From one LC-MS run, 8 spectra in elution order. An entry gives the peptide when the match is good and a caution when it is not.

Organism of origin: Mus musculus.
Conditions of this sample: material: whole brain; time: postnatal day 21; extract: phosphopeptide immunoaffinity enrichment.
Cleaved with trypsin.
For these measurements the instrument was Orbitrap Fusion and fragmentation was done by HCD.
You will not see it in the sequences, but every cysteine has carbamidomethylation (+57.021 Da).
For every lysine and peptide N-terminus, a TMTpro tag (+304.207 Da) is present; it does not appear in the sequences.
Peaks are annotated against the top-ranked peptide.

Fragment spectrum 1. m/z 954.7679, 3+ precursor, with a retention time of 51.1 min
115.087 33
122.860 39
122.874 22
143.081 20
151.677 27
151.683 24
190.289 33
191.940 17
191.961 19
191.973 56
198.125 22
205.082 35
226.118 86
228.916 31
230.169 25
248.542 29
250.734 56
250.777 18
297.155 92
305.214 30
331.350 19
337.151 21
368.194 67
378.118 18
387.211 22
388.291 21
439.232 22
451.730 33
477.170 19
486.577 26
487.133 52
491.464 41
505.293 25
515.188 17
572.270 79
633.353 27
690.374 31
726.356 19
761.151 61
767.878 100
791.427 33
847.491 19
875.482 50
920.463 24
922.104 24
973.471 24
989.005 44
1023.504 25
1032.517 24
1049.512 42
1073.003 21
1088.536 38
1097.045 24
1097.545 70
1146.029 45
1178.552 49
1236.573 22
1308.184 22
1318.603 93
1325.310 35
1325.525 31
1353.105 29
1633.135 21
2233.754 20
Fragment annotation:
205.08 → y2 +AD
572.27 → y6
505.29 → b2 +AE
633.35 → b4 +GA
690.37 → b5 +G
791.43 → b6 +T
920.46 → b7 +E
1049.51 → b8 +E
1178.55 → b9 +E
973.47 → b13++
1146.03 → b16++ +ESE
1318.60 → b11-H3PO4
989.01 → b14-H3PO4++
1032.52 → b15-H3PO4++
1073.00 → b15-NH3++
1097.05 → b16-H3PO4++
297.16 → internal-PQA
368.19 → internal-PQAA
439.23 → internal-PQAAA
875.48 → internal-PKESE
305.21 → cleaved tag
Plausible peptides:
1. AEGAGTEEEGT(ph)PKESEPQAAAD	confident, 99%
Elemental formula: C103[13C]14H187N26[15N]4O50P; Calculated monoisotopic mass: 2861.3101 Da; Error: -9.9 ppm; Matched intensity: 39%; Bonds covered: 10 of 21

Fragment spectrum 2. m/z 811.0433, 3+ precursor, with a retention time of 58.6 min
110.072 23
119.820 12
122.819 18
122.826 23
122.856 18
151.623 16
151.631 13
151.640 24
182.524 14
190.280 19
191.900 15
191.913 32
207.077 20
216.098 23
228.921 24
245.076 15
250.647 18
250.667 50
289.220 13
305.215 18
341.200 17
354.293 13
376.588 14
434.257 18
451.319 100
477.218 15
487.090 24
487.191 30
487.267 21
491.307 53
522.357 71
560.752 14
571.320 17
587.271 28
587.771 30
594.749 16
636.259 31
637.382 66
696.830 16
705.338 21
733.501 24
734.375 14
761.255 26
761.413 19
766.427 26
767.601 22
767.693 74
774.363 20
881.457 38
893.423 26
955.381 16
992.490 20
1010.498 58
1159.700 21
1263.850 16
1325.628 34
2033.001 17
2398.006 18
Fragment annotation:
451.32 → y1 +K
522.36 → y2 +A
637.38 → y3 +D
766.43 → y4 +E
881.46 → y5 +D
1010.50 → y6 +E
434.26 → b1 +E
992.49 → y6-H2O
705.34 → b4-H3PO4
893.42 → b6-H3PO4
305.22 → cleaved tag
Plausible peptides:
1. ESS(ph)DSTNTTIEDEDAK at M+1	possible, 40%
2. ES(ph)SDSTNTTIEDEDAK at M+1	unlikely, 30%
3. ESSDS(ph)TNTTIEDEDAK at M+1	unlikely, 15%

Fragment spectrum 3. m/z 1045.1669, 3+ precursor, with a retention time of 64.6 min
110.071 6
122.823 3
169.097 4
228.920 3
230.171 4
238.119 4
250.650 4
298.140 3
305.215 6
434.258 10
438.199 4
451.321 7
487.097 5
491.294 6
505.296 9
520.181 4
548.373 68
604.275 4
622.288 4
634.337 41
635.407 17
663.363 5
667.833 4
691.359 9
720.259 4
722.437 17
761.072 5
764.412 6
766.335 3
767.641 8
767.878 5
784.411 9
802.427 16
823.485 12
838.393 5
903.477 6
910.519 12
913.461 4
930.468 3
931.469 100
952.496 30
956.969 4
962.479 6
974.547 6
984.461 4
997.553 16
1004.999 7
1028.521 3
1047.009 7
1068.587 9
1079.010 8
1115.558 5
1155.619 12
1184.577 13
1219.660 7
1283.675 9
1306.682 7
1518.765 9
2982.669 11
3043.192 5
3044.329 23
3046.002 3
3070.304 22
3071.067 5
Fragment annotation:
451.32 → y1 +K
548.37 → y2 +P
635.41 → y3 +S
722.44 → y4 +S
823.49 → y5 +T
910.52 → y6 +S
997.55 → y7 +S
1068.59 → y8 +A
1155.62 → y9 +S
1283.68 → y11 +GA
434.26 → b1 +E
505.30 → b2 +A
634.34 → b3 +E
802.43 → b5 +PA
931.47 → b6 +E
1028.52 → b7 +P
1115.56 → b8 +S
784.41 → b5-H2O
913.46 → b6-H2O
1184.58 → b9-H3PO4
903.48 → a6
169.10 → internal-PA
298.14 → internal-AEP
520.18 → internal-PSS(ph)PA
305.22 → cleaved tag
Plausible peptides:
1. EAEPAEPSS(ph)PAAEAEGASASSTSSPK	confident, 98%
Elemental formula: C115[13C]14H208N29[15N]4O54P; Calculated monoisotopic mass: 3132.4633 Da; Error: +5.0 ppm; Matched intensity: 61%; Bonds covered: 17 of 25

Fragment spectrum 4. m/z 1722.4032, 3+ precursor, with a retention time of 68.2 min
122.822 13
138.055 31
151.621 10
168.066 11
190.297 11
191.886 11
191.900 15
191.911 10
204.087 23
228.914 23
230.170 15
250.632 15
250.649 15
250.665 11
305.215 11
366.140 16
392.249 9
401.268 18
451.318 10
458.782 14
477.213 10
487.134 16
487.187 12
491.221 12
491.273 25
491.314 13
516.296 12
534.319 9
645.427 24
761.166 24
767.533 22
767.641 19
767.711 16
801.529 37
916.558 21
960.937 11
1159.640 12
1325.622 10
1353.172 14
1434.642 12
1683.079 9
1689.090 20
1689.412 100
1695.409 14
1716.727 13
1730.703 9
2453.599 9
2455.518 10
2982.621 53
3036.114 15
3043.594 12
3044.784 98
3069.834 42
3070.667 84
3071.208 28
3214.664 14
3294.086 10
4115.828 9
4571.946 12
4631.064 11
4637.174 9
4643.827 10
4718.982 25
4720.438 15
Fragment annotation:
451.32 → y1 +K
645.43 → y3 +PP
801.53 → y4 +R
401.27 → y4++
916.56 → y5 +D
458.78 → y5++
516.30 → y6++ +D
960.94 → y13++
392.25 → b1 +S
534.32 → b3 +AA
1689.09 → precursor-H3PO4+++
305.22 → cleaved tag
1689.41 → precursor-H3PO4+++ isotope
Plausible peptides:
1. SAAGS(ph)EKEEEPEEEEEEEEEYDEEEEEEDDDRPPK at M+2	possible, 50%
2. SAAGSEKEEEPEEEEEEEEEY(ph)DEEEEEEDDDRPPK at M+2	unlikely, 10%

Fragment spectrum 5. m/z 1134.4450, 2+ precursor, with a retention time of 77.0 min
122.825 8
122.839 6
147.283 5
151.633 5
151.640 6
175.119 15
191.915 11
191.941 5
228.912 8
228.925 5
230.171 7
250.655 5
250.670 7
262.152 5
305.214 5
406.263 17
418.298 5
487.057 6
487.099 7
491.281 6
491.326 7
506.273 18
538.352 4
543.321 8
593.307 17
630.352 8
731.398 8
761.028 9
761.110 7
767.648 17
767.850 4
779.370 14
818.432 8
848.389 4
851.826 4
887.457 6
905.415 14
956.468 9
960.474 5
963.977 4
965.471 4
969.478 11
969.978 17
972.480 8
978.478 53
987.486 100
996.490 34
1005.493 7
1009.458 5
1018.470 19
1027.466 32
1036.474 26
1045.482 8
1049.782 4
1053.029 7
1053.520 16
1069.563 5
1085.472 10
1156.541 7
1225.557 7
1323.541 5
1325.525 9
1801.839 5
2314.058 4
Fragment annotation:
175.12 → y1 +R
262.15 → y2 +S
506.27 → y4 +PF
593.31 → y5 +S
779.37 → y7 +GE
406.26 → b1 +T
543.32 → b2 +H
630.35 → b3 +S
731.40 → b4 +T
818.43 → b5 +S
848.39 → y8-H3PO4
905.42 → y9-H3PO4
887.46 → b6-H3PO4
1085.47 → precursor-H3PO4++
305.21 → cleaved tag
Plausible peptides:
1. THSTSS(ph)S(ph)IGS(ph)GESPFSR	probable, 90%
2. THSTS(ph)SS(ph)IGS(ph)GESPFSR	unlikely, 5%
Elemental formula: C78[13C]7H138N23[15N]2O41P3; Calculated monoisotopic mass: 2266.8870 Da; Error: -5.1 ppm; Matched intensity: 22%; Bonds covered: 10 of 16

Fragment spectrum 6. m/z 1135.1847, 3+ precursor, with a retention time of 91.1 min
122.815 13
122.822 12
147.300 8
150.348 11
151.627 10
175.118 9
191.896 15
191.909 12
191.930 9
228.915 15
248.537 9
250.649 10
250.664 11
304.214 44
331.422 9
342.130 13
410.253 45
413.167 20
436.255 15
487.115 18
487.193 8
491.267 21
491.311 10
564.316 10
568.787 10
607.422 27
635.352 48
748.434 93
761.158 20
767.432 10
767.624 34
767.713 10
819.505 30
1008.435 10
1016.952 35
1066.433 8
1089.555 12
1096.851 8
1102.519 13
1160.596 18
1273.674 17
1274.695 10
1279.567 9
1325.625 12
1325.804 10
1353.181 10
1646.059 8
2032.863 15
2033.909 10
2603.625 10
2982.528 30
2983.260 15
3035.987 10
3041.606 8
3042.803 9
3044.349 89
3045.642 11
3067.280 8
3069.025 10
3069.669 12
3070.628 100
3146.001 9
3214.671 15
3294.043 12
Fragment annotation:
175.12 → y1 +R
607.42 → y2 +K
304.21 → y2++
819.51 → y4 +PD
410.25 → y4++
436.26 → b1 +M
564.32 → b2 +Q
635.35 → b3 +A
748.43 → b4 +I
1089.56 → b7 +PED
1160.60 → b8 +A
1273.67 → b9 +I
1016.95 → y15-H3PO4++
1279.57 → y20-H3PO4++
1102.52 → precursor-H3PO4+++
342.13 → internal-PED
413.17 → internal-PEDA
Plausible peptides:
1. MQAIPEDAIPEES(ph)GDEDEEDPDKR	probable, 90%
Elemental formula: C126[13C]14H222N31[15N]4O58PS; Calculated monoisotopic mass: 3402.5307 Da; Error: +0.5 ppm; Matched intensity: 39%; Bonds covered: 10 of 23

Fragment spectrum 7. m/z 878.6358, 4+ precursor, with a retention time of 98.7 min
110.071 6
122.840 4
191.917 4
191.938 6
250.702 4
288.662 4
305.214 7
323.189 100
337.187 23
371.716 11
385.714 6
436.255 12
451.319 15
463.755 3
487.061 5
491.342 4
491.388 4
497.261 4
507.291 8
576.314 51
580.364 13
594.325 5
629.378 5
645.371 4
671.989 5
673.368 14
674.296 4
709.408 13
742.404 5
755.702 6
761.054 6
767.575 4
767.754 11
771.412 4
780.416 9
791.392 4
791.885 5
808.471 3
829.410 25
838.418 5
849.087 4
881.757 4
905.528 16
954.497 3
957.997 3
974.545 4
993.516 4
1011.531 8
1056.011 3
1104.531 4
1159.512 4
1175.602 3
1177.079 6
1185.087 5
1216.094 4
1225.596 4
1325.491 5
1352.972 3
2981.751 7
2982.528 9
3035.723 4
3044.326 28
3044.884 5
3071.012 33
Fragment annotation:
451.32 → y1 +K
580.36 → y2 +E
709.41 → y3 +E
808.47 → y4 +V
905.53 → y5 +P
791.39 → y10++
436.26 → b1 +M
507.29 → b2 +A
674.30 → b3 +S(ph)
974.55 → y6-H3PO4
742.40 → y10-H3PO4++
576.31 → b3-H3PO4
673.37 → b4-H3PO4
954.50 → b7-H3PO4
1011.53 → b8-H3PO4
110.07 → immonium H
305.21 → cleaved tag
Plausible peptides:
1. MAS(ph)PPPSGPPS(ph)AAHT(ph)PFHQS(ph)PVEEK	confident, 98%
Elemental formula: C130[13C]14H225N33[15N]4O54P4S; Calculated monoisotopic mass: 3510.5020 Da; Error: +3.4 ppm; Matched intensity: 31%; Bonds covered: 9 of 24

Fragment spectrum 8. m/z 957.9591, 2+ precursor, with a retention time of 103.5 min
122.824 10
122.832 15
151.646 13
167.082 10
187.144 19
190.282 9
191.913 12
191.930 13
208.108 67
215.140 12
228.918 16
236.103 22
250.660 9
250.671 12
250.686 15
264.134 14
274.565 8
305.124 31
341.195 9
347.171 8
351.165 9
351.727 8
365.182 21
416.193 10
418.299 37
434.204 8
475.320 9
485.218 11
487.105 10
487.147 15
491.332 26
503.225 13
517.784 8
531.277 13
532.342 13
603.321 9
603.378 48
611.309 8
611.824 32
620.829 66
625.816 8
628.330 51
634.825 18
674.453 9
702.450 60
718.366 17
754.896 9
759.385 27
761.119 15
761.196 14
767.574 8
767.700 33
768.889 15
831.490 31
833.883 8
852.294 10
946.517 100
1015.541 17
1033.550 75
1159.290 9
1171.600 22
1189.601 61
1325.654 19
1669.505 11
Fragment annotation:
531.28 → y5
628.33 → y6 +P
418.30 → b1 +L
475.32 → b2 +G
532.34 → b3 +G
603.38 → b4 +A
702.45 → b5 +V
831.49 → b6 +E
946.52 → b7 +D
1033.55 → b8 +S
611.31 → y6-NH3
1015.54 → b8-H2O
1189.60 → b10-H3PO4
674.45 → a5
Plausible peptides:
1. LGGAVEDSSS(ph)PPSTLN	probable, 90%
2. LGGAVEDSS(ph)SPPSTLN	unlikely, 5%
Elemental formula: C71[13C]7H129N18[15N]2O33P; Calculated monoisotopic mass: 1913.8944 Da; Error: +4.8 ppm; Matched intensity: 40%; Bonds covered: 10 of 15